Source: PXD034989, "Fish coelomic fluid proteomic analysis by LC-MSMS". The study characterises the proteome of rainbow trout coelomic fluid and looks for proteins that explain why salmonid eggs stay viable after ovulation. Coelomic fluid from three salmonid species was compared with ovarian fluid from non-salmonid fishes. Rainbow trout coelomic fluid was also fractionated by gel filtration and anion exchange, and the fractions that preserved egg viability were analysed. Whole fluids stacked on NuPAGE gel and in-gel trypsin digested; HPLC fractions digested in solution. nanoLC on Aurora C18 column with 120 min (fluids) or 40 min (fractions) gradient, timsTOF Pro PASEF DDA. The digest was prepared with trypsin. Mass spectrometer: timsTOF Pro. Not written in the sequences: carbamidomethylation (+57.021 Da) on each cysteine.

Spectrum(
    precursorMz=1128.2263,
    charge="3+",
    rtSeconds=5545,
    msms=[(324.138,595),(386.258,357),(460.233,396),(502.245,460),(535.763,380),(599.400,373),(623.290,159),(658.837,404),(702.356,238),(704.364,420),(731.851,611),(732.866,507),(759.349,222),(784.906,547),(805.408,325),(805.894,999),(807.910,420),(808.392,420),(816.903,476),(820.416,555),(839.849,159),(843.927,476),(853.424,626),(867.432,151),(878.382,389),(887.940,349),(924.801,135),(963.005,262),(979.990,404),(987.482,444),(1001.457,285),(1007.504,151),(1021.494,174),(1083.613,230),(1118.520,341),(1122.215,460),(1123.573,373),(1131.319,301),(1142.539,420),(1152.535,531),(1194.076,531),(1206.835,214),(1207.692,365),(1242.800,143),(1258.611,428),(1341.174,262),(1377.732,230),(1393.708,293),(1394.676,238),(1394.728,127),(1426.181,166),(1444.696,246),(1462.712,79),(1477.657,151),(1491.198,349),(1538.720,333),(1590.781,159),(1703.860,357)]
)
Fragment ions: 1083.613 = y10, 1393.708 = y12, 732.866 = y13 2+, 1258.611 = y24 2+, 704.364 = b6, 867.432 = b7, 1462.712 = b12, 731.851 = b12 2+, 816.903 = b14 2+, 1703.860 = b15, 887.940 = b16 2+, 1590.781 = y15-H2O, 1444.696 = b12-H2O, 807.910 = b14-H2O 2+, 808.392 = b14-NH3 2+, 843.927 = b15-NH3 2+, 1491.198 = b28-NH3 2+, 1122.215 = precursor-H2O 3+
Putative peptide: ALQLDYYHTPLM(+15.99)IGAAGSAYM(+15.99)INDAATILPR (0.90)
Mods: oxidation on M12 and oxidation on M21; Theoretical neutral mass: 3381.6737 Da; Precursor error: -4.9 ppm; Bonds covered: 9 of 30; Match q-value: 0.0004